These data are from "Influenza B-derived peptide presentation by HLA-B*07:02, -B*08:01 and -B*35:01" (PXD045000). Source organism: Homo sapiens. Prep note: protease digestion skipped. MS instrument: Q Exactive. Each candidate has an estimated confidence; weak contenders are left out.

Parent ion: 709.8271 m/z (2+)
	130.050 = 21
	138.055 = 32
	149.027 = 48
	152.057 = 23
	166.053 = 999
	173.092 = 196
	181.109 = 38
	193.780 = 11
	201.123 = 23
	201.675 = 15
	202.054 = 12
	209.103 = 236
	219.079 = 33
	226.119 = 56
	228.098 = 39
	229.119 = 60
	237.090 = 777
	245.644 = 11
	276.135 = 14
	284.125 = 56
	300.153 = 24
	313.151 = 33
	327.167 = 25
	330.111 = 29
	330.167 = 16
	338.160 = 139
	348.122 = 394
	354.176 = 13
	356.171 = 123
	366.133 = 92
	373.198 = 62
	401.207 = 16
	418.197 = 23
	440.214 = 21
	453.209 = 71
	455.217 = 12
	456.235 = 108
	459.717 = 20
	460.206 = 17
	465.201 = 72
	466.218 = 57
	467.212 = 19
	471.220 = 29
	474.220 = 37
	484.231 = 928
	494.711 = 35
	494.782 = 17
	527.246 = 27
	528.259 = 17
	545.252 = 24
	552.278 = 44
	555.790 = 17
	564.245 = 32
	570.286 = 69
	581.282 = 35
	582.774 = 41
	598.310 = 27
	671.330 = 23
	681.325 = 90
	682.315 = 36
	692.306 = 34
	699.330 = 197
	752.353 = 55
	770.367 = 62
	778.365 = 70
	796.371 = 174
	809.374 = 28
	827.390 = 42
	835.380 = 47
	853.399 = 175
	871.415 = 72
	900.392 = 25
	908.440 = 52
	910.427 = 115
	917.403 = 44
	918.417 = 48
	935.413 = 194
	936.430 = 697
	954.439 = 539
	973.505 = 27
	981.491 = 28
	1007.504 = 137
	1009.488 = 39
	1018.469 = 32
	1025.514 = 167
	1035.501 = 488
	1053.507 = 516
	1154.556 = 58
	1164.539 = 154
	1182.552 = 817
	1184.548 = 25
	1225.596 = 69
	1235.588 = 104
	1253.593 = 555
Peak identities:
| m/z | ion |
|---|---|
| 166.053 | y1+ |
| 237.090 | y2+ |
| 366.133 | y3+ |
| 465.201 | y4+ |
| 935.413 | y9+ |
| 209.103 | b2+ |
| 356.171 | b3+ |
| 484.231 | b4+ |
| 581.282 | b5+ |
| 796.371 | b7+ |
| 853.399 | b8+ |
| 954.439 | b9+ |
| 1053.507 | b10+ |
| 1182.552 | b11+ |
| 1253.593 | b12+ |
| 173.092 | y2-CH4SO+ |
| 219.079 | y2-H2O+ |
| 348.122 | y3-H2O+ |
| 871.415 | y9-CH4SO+ |
| 917.403 | y9-H2O+ |
| 338.160 | b3-H2O+ |
| 466.218 | b4-H2O+ |
| 778.365 | b7-H2O+ |
| 835.380 | b8-H2O+ |
| 418.197 | b8-H2O++ |
| 936.430 | b9-H2O+ |
| 1035.501 | b10-H2O+ |
| 1164.539 | b11-H2O+ |
| 582.774 | b11-H2O++ |
| 1235.588 | b12-H2O+ |
| 181.109 | a2+ |
| 456.235 | a4+ |
| 1025.514 | a10+ |
| 1154.556 | a11+ |
| 1225.596 | a12+ |
| 201.123 | internal TV |
| 226.119 | internal QP |
| 229.119 | internal VE |
| 276.135 | internal FQ |
| 300.153 | internal VEA |
| 313.151 | internal PQS |
| 330.167 | internal TVE |
| 354.176 | internal QPQ |
| 471.220 | internal PQSGT |
| 570.286 | internal PQSGTV |
Interpretation: HAFQPQSGTVEAM(ox) - confident, 99%
Molecular formula: C60H91N17O21S
Theoretical neutral mass: 1417.6296 Da
Explained intensity: 83%
Bonds covered: 10 of 12
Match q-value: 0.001
Source protein: U3 small nucleolar RNA-associated protein 4 homolog (UTP4, Q969X6)
Location: 475-487
Protein's organism: Homo sapiens
Residues whose order the peaks leave open: H1-A2, Q6-S7